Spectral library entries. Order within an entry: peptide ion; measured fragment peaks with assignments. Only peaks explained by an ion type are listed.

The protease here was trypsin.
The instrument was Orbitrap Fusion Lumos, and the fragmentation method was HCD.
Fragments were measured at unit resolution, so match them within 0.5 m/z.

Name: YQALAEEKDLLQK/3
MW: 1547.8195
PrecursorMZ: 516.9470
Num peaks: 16
258.15 16 y2-17
275.13 20 y2 or b2-17
292.15 38 b2
388.22 11 y3
403.26 11 b7(2+)
501.47 12 y4
537.53 40 y9(2+)
594.01 26 y10(2+)
616.41 11 y5
629.58 100 y11(2+)
693.63 19 y12(2+)
744.45 10 y6
873.58 13 y7
1002.58 14 y8
1073.66 22 y9
1074.62 13 y9 13C
Reliability: almost certain